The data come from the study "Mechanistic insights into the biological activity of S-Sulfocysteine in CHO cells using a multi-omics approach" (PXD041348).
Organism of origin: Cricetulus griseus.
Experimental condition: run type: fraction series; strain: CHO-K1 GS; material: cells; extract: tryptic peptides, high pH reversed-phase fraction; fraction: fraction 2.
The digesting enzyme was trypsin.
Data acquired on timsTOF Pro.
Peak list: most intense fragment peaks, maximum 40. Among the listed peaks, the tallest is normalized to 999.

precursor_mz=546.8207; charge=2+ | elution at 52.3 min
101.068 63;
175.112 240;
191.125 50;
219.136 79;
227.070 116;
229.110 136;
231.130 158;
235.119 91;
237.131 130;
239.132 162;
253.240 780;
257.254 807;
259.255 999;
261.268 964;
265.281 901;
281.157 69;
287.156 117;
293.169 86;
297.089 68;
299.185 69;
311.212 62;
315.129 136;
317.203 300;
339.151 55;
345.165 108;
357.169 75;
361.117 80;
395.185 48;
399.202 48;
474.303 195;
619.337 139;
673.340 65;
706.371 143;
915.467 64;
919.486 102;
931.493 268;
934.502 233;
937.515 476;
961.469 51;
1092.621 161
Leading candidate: [TMTpro]-AQDSVLR
Posterior probability: 90%
Theoretical neutral mass: 1091.6260 Da | Order taken from the database: A1-D3, V5-R7
Fragment annotation: y4+ = 474.303; b3+ +[TMTpro]-AQD = 619.337; b4+ +S = 706.371